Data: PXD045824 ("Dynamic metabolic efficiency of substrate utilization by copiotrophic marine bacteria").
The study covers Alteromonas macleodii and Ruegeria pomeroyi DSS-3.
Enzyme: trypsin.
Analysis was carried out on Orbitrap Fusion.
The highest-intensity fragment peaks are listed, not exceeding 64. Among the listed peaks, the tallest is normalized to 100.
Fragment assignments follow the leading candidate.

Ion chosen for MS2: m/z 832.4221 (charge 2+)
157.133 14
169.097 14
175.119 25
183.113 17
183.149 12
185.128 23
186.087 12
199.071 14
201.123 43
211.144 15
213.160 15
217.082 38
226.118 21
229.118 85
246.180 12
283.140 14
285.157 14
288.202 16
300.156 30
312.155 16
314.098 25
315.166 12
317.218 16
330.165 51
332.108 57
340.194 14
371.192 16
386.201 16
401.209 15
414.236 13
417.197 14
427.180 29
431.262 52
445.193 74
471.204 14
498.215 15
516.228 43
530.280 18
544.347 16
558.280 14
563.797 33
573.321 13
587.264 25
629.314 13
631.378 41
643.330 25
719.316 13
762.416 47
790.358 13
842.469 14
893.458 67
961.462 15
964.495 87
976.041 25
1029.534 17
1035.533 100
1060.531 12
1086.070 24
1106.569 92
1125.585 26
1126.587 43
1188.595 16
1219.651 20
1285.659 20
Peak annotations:
m/z 246.180: y2
m/z 317.218: y3
m/z 431.262: y4
m/z 544.347: y5
m/z 631.378: y6
m/z 762.416: y7
m/z 893.458: y8
m/z 964.495: y9
m/z 1035.533: y10
m/z 1106.569: y11
m/z 1219.651: y12
m/z 229.118: b2
m/z 330.165: b3
m/z 445.193: b4
m/z 558.280: b5
m/z 629.314: b6
m/z 414.236: y4-NH3
m/z 312.155: b3-H2O
m/z 427.180: b4-H2O
m/z 201.123: a2
m/z 417.197: a4
m/z 530.280: a5
m/z 157.133: internal LA-CO
m/z 185.128: internal LA
m/z 186.087: internal NA
m/z 199.071: internal DT-H2O
m/z 217.082: internal DT
m/z 285.157: internal NAV
m/z 300.156: internal DLA
m/z 314.098: internal DTD-H2O
m/z 315.166: internal SIN
m/z 332.108: internal DTD
m/z 371.192: internal DLAA
m/z 386.201: internal SINA
ID: LDTDLAAAMMSINAVK
ID confidence: 99%
PTMs: none; Molecular formula: C70H122N18O24S2; Intensity explained: 67%; Bonds covered: 13 of 15; Source protein: Chorismate synthase (aroC, Q5LX60); Location: 229-244; Residues the ladder does not order: L1-D2, V15-K16